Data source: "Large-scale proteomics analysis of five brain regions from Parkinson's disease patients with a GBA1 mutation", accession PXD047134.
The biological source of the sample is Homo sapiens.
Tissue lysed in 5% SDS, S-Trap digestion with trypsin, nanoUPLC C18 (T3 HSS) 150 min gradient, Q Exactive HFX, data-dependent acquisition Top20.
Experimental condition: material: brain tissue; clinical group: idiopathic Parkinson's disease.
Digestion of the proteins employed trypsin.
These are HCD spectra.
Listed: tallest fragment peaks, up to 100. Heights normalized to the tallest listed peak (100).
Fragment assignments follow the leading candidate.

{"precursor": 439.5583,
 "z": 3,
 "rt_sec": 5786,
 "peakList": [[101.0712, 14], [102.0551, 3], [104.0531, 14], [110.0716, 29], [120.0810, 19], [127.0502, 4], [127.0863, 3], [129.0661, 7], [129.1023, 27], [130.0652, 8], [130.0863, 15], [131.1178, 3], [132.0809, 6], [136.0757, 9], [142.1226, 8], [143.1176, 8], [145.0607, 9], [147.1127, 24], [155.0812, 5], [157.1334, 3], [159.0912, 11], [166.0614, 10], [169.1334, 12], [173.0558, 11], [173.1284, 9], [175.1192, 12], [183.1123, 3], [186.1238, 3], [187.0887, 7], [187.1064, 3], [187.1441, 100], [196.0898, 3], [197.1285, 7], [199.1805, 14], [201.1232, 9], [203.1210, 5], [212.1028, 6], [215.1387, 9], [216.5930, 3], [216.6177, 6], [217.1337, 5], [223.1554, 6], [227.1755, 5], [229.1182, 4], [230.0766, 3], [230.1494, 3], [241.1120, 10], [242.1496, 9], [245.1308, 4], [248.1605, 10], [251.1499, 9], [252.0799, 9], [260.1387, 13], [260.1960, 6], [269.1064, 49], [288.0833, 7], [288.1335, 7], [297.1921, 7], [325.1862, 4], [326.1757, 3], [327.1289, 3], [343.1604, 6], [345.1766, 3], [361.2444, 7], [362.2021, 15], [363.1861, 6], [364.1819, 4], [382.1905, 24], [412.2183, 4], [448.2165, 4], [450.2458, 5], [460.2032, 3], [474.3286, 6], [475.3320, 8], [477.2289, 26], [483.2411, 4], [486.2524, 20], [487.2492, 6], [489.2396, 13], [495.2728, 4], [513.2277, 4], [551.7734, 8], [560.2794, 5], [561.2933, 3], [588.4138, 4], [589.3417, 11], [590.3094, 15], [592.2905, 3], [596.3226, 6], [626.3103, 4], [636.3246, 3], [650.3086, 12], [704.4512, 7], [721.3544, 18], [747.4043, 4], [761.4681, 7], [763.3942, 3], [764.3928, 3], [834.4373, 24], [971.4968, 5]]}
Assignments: y1 +K = 147.1127, y4 2+ +PGM = 216.6177, y7 +MSL = 763.3942, y7 2+ = 382.1905, y8 +A = 834.4373, y10 2+ +HM = 551.7734, b2 +TL = 215.1387, b4 +HM = 483.2411, b6 2+ +AM = 343.1604, y1-H2O = 129.1023, y1-NH3 = 130.0863, b2-H2O = 197.1285, a2 = 187.1441, M immonium = 104.0531, H immonium = 110.0716
Peptide matches:
- TLHMAMSLPGMK (confidence 55%)
- LQIWDTAGQER (confidence 10%)
Precursor neutral mass: 1315.653 Da